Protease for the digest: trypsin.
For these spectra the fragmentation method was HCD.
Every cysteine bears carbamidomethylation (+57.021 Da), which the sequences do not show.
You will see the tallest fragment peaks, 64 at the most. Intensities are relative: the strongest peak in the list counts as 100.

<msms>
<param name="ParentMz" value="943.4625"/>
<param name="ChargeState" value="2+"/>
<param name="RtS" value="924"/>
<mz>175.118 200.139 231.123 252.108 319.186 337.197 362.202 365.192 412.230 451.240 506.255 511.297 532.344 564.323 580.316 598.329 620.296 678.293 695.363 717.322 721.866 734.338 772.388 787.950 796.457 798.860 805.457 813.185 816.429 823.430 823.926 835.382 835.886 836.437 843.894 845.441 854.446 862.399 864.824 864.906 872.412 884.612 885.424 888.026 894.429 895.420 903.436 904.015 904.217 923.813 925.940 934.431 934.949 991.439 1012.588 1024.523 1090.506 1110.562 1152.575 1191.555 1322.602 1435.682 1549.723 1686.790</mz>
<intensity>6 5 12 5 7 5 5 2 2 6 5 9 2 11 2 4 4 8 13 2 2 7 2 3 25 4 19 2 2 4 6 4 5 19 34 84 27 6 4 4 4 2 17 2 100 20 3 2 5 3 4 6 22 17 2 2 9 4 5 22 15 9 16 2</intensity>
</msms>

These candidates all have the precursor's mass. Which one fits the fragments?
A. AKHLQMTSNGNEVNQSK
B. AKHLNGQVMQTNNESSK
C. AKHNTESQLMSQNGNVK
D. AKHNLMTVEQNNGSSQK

The peptide is AKHNLMTVEQNNGSSQK (D). Compare the matched b and y ions: 7 for A, 8 for B, 7 for C and 20 for D.

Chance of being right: 0.99
Peaks accounted for:
ion	m/z
y15++	843.894
prec-NH3++	934.949
y11+	1191.555
y9+	991.439
y14+	1549.723
y12+	1322.602
b6+	695.363
b5+	564.323
y13+	1435.682
y10+	1090.506
b3-H2O+	319.186
y7+	734.338
b4+	451.240
y8+	862.399
y5+	506.255
y15-NH3++ isotope	835.886
y3+	362.202
b2+	200.139
b10+	1152.575
b3+	337.197
y15-NH3++	835.382
y6+	620.296
int. HNL	365.192
y15+	1686.790
b9+	1024.523